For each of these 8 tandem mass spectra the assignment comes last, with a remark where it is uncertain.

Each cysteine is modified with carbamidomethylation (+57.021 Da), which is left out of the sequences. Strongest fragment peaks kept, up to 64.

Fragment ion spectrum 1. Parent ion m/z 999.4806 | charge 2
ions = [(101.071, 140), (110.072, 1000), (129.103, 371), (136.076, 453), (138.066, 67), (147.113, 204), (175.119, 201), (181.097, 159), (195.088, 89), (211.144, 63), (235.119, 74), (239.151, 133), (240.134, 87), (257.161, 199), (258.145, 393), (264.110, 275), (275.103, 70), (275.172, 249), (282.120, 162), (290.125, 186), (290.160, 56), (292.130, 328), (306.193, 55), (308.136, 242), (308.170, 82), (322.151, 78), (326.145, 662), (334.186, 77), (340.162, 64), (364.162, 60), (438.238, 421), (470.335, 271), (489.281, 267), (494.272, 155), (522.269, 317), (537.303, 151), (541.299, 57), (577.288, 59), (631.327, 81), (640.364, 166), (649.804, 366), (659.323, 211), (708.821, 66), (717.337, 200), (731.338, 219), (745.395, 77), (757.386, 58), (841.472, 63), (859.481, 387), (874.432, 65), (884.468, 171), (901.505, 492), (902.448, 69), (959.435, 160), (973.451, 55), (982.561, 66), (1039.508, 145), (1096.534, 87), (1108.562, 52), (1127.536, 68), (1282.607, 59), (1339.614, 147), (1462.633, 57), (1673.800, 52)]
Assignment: STHPVHGWGPANGYVYQK
Chance of being right: 99%
Competing matches: none close
Organism: Neurospora crassa
Fragment assignments:
  101.071 imm Q
  110.072 imm H
  129.103 y(1)-H2O
  136.076 imm Y
  147.113 y(1)
  195.088 int(HG)
  235.119 int(HP)
  257.161 y(2)-H2O
  258.145 y(2)-NH3
  275.172 y(2)
  292.130 int(YQ)
  308.136 b(3)-H2O
  326.145 b(3)
  334.186 int(HPV)
  340.162 int(GPAN)
  438.238 y(3)
  494.272 a(5)
  522.269 b(5)
  537.303 y(4)
  577.288 int(PVHGW)
  631.327 a(6)
  649.804 b(13)++
  659.323 b(6)
  731.338 b(14)++
  757.386 y(6)
  959.435 b(9)
  1039.508 y(9)
  1096.534 y(10)
  1127.536 b(11)
  1282.607 y(11)

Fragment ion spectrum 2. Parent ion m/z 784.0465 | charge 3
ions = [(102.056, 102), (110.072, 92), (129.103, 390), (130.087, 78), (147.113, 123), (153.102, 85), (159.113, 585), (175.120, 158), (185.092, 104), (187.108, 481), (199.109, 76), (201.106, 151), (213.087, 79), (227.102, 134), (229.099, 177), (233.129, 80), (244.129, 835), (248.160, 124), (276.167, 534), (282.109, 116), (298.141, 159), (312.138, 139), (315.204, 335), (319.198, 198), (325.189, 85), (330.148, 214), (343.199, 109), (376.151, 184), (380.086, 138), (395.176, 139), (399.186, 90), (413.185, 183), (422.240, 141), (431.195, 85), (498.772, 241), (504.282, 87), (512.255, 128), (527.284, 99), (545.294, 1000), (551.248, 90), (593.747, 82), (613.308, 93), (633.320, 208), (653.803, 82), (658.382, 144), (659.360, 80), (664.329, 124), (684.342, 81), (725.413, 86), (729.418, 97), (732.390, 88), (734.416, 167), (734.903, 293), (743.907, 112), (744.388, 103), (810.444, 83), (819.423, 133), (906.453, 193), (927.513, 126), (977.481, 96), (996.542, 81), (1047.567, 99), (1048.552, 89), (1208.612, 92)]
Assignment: SVGVPMTTVTAPDS(ph)PTAIPEATK
Chance of being right: 98%
Competing matches: none close
Organism: Neurospora crassa
Fragment assignments:
  102.056 imm E
  129.103 y(1)-H2O
  130.087 y(1)-NH3
  147.113 y(1)
  159.113 a(2)
  185.092 int(PD-CO)
  187.108 b(2)
  199.109 int(PT)
  201.106 int(PM-CO)
  213.087 int(PD)
  227.102 int(PE)
  229.099 int(PM)
  244.129 b(3)
  248.160 y(2)
  298.141 int(PEA)
  312.138 int(PMT-H2O)
  315.204 a(4)
  319.198 y(3)
  325.189 b(4)-H2O
  330.148 int(PMT)
  343.199 b(4)
  380.086 int(PDS(ph))
  399.186 int(PEAT)
  422.240 b(5)-H2O
  431.195 int(PMTT)
  498.772 y(10)-H3PO4++
  527.284 y(5)-H2O
  545.294 y(5)
  653.803 y(12)++
  658.382 y(6)
  729.418 y(7)
  927.513 y(9)
  996.542 y(10)-H3PO4
  1208.612 y(12)-H3PO4

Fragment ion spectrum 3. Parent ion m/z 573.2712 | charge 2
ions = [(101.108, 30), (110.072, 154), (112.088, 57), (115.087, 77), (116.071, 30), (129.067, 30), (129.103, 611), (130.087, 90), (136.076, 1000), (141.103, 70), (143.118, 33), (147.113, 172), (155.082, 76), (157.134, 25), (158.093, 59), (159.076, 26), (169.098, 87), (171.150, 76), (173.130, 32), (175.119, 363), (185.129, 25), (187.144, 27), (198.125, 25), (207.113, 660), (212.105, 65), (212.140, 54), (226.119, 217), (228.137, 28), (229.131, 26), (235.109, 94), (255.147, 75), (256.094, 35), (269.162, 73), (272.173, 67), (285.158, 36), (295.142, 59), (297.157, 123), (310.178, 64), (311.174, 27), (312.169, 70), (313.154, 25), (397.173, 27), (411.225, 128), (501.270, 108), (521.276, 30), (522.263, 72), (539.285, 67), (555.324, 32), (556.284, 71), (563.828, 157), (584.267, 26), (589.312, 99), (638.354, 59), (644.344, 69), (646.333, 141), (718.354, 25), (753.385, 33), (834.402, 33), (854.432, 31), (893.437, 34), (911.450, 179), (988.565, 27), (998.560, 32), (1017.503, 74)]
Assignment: AYGTDVQTYK
Chance of being right: 90%
Competing matches: none close
Organism: Neurospora crassa
Fragment assignments:
  101.108 imm K
  129.103 y(1)-H2O
  130.087 y(1)-NH3
  136.076 imm Y
  147.113 y(1)
  159.076 int(GT)
  207.113 a(2)
  228.137 int(VQ)
  235.109 b(2)
  310.178 y(2)
  411.225 y(3)
  521.276 y(4)-H2O
  522.263 y(4)-NH3
  539.285 y(4)
  638.354 y(5)
  753.385 y(6)
  854.432 y(7)
  893.437 y(8)-H2O
  911.450 y(8)

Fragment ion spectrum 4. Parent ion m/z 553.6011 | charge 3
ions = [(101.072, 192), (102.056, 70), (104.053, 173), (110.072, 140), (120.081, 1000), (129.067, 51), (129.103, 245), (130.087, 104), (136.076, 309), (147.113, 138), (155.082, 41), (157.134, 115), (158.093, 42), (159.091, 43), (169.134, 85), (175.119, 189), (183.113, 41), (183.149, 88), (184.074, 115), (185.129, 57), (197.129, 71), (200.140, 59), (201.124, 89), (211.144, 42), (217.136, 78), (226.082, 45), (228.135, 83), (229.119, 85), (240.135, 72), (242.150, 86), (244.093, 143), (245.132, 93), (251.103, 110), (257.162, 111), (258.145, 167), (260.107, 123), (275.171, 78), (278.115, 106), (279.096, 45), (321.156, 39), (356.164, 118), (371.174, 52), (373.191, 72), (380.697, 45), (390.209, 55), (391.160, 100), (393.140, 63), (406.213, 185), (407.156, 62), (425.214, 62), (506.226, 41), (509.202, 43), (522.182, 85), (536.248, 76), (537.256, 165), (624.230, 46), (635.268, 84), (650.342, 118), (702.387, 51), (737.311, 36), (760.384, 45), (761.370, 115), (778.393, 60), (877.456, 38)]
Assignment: IDYNEFVQLMMQK
Chance of being right: 99%
Competing matches: none close
Organism: Neurospora crassa
Fragment assignments:
  101.072 imm Q
  102.056 imm E
  104.053 imm M
  120.081 imm F
  129.103 y(1)-H2O
  130.087 y(1)-NH3
  136.076 imm Y
  147.113 y(1)
  200.140 int(VQ-CO)
  201.124 a(2)
  217.136 int(LM-CO)
  226.082 int(NE-H2O)
  228.135 int(VQ)
  229.119 b(2)
  242.150 int(QL)
  244.093 int(NE)
  245.132 int(LM)
  251.103 int(DY-CO)
  257.162 y(2)-H2O
  258.145 y(2)-NH3
  260.107 int(MQ)
  275.171 y(2)
  278.115 int(YN)
  279.096 int(DY)
  373.191 int(QLM)
  391.160 int(NEF)
  393.140 int(DYN)
  406.213 y(3)
  407.156 int(YNE)
  506.226 b(4)
  522.182 int(DYNE)
  537.256 y(4)
  635.268 b(5)
  650.342 y(5)
  761.370 y(6)-NH3
  778.393 y(6)
  877.456 y(7)

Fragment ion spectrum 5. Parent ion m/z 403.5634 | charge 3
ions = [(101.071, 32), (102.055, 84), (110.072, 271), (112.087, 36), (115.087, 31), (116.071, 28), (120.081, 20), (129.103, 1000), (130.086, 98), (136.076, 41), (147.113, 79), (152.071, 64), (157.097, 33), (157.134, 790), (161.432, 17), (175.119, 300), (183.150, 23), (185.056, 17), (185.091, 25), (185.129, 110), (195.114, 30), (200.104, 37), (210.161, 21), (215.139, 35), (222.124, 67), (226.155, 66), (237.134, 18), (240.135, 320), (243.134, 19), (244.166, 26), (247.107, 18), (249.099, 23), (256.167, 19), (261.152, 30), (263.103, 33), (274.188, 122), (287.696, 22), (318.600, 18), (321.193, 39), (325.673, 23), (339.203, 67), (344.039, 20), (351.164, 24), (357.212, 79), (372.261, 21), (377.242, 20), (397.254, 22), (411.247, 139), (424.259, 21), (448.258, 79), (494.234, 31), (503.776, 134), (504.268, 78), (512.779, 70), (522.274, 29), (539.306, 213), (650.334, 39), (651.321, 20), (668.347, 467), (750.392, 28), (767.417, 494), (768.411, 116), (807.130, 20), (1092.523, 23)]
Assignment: AIEKVEQHVR
Chance of being right: 99%
Competing matches: none close
Organism: Neurospora crassa
Fragment assignments:
  101.071 imm Q
  102.055 imm E
  110.072 imm H
  112.087 imm R-NH3
  157.134 a(2)
  175.119 y(1)
  185.129 b(2)
  215.139 int(IE-CO)
  237.134 int(HV)
  243.134 int(IE)
  274.188 y(2)
  325.673 y(5)-H2O++
  339.203 int(EKV-H2O)
  357.212 int(EKV)
  411.247 y(3)
  424.259 b(4)-H2O
  448.258 y(7)++
  494.234 int(VEQH)
  503.776 y(8)-H2O++
  504.268 y(8)-NH3++
  512.779 y(8)++
  522.274 y(4)-NH3
  539.306 y(4)
  650.334 y(5)-H2O
  651.321 y(5)-NH3
  668.347 y(5)
  750.392 y(6)-NH3
  767.417 y(6)

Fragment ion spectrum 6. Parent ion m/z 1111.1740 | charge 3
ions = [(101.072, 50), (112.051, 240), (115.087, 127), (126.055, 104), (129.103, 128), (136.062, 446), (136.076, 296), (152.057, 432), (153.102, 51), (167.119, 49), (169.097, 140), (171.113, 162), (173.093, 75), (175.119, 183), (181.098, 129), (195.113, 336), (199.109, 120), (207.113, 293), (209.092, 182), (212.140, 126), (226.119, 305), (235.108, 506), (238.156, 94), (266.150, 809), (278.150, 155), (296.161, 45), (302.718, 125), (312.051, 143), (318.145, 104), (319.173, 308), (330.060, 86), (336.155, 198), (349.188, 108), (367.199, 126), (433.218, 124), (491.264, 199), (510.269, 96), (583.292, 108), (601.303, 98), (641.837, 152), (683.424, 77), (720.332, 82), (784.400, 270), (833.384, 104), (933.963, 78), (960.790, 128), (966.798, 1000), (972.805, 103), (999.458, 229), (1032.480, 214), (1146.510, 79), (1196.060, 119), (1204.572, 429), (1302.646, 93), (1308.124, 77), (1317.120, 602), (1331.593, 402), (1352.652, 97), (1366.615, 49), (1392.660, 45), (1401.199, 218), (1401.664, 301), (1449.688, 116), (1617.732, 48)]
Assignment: YATPPAPQPSTS(ph)RPPSGLDGQNPSQSAENGSR
Chance of being right: 25%
Competing matches: YATPPAPQPS(ph)TSRPPSGLDGQNPSQSAENGSR (prob. 25%); YATPPAPQPSTSRPPS(ph)GLDGQNPSQSAENGSR (prob. 25%); YATPPAPQPST(ph)SRPPSGLDGQNPSQSAENGSR (prob. 10%)
The peaks do not settle the modification site.
Organism: Neurospora crassa
Fragment assignments (first sequence):
  101.072 imm Q
  136.076 imm Y
  175.119 y(1)
  207.113 a(2)
  235.108 b(2)
  266.150 int(PPA)
  278.150 int(TPP-H2O)
  296.161 int(TPP)
  318.145 b(3)-H2O
  319.173 y(3)
  336.155 b(3)
  367.199 int(ATPP)
  433.218 y(4)
  491.264 int(PPAPQ)
  583.292 b(6)-H2O
  601.303 b(6)
  720.332 y(7)
  999.458 y(29)+++
  1032.480 y(10)
  1146.510 y(11)
  1204.572 y(24)-H3PO4++
  1317.120 y(26)-H3PO4++
  1331.593 y(13)
  1352.652 y(27)-H3PO4++
  1449.688 y(29)-H3PO4++

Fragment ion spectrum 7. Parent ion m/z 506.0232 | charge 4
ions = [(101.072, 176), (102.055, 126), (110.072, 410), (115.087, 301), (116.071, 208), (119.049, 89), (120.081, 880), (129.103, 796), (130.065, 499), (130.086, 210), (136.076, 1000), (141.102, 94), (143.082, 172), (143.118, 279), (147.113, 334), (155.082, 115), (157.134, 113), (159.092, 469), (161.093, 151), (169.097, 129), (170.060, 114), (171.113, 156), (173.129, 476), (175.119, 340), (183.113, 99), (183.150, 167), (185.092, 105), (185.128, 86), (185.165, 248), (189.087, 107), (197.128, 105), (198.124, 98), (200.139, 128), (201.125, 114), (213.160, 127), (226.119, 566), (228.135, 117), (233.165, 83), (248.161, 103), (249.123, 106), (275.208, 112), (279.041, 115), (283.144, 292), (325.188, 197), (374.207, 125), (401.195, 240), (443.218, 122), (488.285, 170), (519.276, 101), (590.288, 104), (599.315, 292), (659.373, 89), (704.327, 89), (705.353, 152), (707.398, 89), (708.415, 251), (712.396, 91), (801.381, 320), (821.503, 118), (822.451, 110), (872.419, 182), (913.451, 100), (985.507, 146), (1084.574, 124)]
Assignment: KTSGPQLPQVIAPNFHMR
Chance of being right: 99%
Competing matches: none close
Organism: Neurospora crassa
Fragment assignments:
  101.072 imm Q
  110.072 imm H
  120.081 imm F
  159.092 b(3)++
  175.119 y(1)
  325.188 int(PQV)
  374.207 b(4)
  401.195 y(6)++
  443.218 y(3)
  590.288 y(4)
  599.315 b(6)
  659.373 b(13)++
  704.327 y(5)
  707.398 b(14)-H2O++
  712.396 b(7)
  801.381 y(6)
  872.419 y(7)
  985.507 y(8)
  1084.574 y(9)

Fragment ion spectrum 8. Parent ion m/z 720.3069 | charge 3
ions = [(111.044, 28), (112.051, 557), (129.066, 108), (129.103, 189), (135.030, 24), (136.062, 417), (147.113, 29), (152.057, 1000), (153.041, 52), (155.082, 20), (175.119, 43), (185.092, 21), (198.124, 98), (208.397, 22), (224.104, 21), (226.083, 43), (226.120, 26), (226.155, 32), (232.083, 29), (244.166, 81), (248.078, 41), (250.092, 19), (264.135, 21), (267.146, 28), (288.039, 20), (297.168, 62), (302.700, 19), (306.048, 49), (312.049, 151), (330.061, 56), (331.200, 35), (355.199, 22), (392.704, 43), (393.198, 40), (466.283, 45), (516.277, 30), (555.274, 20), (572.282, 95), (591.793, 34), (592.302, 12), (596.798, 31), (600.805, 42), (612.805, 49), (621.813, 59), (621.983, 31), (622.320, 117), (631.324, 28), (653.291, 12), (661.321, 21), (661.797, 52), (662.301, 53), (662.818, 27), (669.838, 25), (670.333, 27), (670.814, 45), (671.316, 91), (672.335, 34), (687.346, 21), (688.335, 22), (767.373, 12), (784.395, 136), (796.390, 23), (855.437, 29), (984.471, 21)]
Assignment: S(ph)SSKS(ph)PSPEKEAPGNGGASPK
Chance of being right: 40%
Competing matches: S(ph)SSKSPS(ph)PEKEAPGNGGASPK (prob. 20%); SS(ph)SKS(ph)PSPEKEAPGNGGASPK (prob. 10%); SSS(ph)KS(ph)PSPEKEAPGNGGASPK (prob. 5%)
The peaks do not settle the modification site.
Fragment assignments (first sequence):
  129.103 y(1)-H2O
  147.113 y(1)
  226.155 y(2)-H2O
  244.166 y(2)
  331.200 y(3)
  392.704 y(9)++
  516.277 y(6)
  612.805 y(13)-NH3++
  661.321 y(14)-NH3++
  669.838 y(14)++
  687.346 y(8)
  767.373 y(9)-NH3
  784.395 y(9)
  796.390 y(17)-H3PO4++
  855.437 y(10)
  984.471 y(11)

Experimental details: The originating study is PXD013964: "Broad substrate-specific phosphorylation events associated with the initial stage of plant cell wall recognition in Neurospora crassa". Sampled organism(s): Neurospora crassa. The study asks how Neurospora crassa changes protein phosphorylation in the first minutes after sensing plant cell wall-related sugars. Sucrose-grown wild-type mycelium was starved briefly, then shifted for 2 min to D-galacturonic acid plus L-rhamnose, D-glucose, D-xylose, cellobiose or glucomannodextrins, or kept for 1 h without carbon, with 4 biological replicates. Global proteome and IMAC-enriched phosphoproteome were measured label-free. Mycelia lysed, reduced, alkylated, trypsin digested, C18 desalted; 200 µg peptides enriched for phosphopeptides by Fe3+-NTA IMAC; label-free LC-MS/MS on Q Exactive (HF) for global and phospho-proteome. Enzyme: trypsin.